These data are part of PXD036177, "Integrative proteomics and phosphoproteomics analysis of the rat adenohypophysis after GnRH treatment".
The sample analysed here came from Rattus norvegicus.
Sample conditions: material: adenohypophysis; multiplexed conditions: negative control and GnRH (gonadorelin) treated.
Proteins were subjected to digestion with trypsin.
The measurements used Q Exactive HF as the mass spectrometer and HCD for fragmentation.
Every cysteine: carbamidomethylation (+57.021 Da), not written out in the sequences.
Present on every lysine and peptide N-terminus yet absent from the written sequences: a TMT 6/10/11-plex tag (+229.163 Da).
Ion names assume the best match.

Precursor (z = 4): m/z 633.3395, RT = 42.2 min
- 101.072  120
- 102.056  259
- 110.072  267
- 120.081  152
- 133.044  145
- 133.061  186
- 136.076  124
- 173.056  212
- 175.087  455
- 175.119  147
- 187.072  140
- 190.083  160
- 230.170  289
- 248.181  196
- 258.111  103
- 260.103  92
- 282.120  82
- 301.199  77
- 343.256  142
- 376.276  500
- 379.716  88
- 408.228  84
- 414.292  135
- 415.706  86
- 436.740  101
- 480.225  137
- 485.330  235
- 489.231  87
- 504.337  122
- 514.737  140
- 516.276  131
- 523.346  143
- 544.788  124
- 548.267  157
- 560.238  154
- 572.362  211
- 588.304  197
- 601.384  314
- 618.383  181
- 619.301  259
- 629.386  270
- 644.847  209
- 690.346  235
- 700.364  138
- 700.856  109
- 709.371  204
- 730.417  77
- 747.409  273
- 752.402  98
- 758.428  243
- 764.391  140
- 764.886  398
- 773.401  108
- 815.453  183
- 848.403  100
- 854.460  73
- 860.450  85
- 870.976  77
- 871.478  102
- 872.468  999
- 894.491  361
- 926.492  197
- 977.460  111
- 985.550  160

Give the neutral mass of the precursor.
The calculation (m/z − 1.00728) × 4 returns 2529.329 Da.

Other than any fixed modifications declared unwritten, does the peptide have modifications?
No modification to report.

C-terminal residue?
Lysine, K.

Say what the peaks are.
{"y1": 376.276, "y2": 504.337, "y3": 618.383, "y5": 894.491, "y6++": 516.276, "y7++": 544.788, "y8++": 588.304, "y9++": 644.847, "y10++": 709.371, "y11++": 773.401, "b1": 343.256, "b2": 414.292, "b3": 485.330, "b4": 572.362, "b5": 629.386, "b6": 758.428, "b7": 815.453, "b8": 872.468, "b9": 985.550, "y10-H2O++": 700.364, "y10-NH3++": 700.856, "y11-H2O++": 764.391, "y11-NH3++": 764.886, "b8-H2O": 854.460, "int. GE": 187.072, "int. QE": 258.111, "int. SGH": 282.120, "imm(Q)": 101.072, "imm(E)": 102.056, "imm(H)": 110.072, "imm(F)": 120.081, "cleaved tag": 230.170}

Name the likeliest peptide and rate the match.
LAASGEGGLQELSGHFENQK
Match probability: 99%
Runners-up: nothing close

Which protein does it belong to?
Drebrin (Dbn1, Q07266), residues 43 to 62.

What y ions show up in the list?
y1, y2, y3, y5, y6, y7, y8, y9, y10 and y11.

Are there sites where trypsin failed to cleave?
No site was missed.